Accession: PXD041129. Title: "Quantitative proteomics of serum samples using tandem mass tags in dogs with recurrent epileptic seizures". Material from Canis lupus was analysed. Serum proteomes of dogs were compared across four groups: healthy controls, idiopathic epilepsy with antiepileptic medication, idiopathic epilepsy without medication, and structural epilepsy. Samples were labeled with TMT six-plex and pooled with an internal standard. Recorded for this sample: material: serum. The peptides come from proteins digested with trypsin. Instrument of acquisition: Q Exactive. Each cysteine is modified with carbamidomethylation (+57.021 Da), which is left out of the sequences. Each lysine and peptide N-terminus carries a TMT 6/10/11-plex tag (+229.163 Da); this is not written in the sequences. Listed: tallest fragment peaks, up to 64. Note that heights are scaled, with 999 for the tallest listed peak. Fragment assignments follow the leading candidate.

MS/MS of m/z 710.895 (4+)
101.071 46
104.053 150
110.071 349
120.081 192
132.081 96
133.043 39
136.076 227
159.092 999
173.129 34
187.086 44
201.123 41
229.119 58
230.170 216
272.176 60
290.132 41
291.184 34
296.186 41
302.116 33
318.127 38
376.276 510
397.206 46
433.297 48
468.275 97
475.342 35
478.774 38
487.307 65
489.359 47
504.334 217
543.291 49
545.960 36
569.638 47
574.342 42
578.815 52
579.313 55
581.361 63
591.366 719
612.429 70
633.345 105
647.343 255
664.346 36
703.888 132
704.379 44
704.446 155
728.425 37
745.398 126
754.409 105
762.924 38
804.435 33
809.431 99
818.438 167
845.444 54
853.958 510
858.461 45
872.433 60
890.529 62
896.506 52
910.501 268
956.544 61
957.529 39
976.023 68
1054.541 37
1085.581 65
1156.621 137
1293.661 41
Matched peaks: 376.276 -> y1+, 504.334 -> y2+, 591.366 -> y3+, 296.186 -> y3++, 704.446 -> y4+, 890.529 -> y5+, 468.275 -> b2+, 581.361 -> b3+, 291.184 -> b3++, 728.425 -> b4+, 956.544 -> b6+, 478.774 -> b6++, 1085.581 -> b7+, 543.291 -> b7++, 1156.621 -> b8+, 578.815 -> b8++, 647.343 -> b9++, 703.888 -> b10++, 754.409 -> b11++, 818.438 -> b12++, 545.960 -> b12+++, 853.958 -> b13++, 569.638 -> b13+++, 910.501 -> b14++, 976.023 -> b15++, 487.307 -> y2-NH3+, 574.342 -> y3-NH3+, 745.398 -> b11-H2O++, 809.431 -> b12-H2O++, 845.444 -> b13-NH3++, 173.129 -> internal LS-CO, 201.123 -> internal LS, 229.119 -> internal ID, 290.132 -> internal MW-CO, 318.127 -> internal MW, 101.071 -> imm Q, 104.053 -> imm M, 110.071 -> imm H, 120.081 -> imm F, 159.092 -> imm W, 230.170 -> tag ion, 579.313 -> b8++ 13C
Candidate peptides:
1. THIFIDEAHITQALMWLSQK (99%)
Modified residues: only the fixed ones; Monoisotopic mass: 2839.5461 Da; Protein match: Alpha-2-macroglobulin (A2M, A0A8C0PDB0); Organism: Canis lupus; Residues whose order the peaks leave open: T1-H2, I5-D6